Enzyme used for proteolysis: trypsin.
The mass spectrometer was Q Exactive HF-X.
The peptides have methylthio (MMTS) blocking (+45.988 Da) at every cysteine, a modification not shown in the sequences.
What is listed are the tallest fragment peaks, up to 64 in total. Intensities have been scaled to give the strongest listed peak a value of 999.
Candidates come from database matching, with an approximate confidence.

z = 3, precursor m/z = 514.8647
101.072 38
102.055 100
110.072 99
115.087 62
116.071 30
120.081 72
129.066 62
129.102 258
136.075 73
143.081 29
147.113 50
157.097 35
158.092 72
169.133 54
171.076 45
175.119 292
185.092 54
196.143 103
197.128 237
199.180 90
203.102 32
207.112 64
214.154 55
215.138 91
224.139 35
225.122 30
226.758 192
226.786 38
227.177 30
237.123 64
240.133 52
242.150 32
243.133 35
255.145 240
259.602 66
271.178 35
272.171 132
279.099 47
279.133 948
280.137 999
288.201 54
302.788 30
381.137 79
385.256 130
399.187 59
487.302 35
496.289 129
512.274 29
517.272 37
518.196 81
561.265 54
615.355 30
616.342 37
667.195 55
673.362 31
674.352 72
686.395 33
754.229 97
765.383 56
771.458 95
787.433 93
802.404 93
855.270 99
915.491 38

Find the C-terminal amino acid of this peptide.
It is arginine (R).

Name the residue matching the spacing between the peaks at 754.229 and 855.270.
The difference is 101.041, which corresponds to threonine (T), residue mass 101.048.

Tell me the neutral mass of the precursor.
The expression (m/z − 1.00728) × 3 evaluates to 1541.572 Da.

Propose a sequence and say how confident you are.
* QIESTETSCHGCR (firm, 99%)

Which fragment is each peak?
175.119 is y1 | 102.055 is imm. E | 110.072 is imm. H | 855.270 is y7 | 754.229 is y6 | 518.196 is y4 | 381.137 is y3 | 158.092 is y1-NH3 | 259.602 is y4^2+ | 214.154 is a2 | 667.195 is y5 | 101.072 is a1 | 224.139 is b2-H2O | 242.150 is b2 | 225.122 is b2-NH3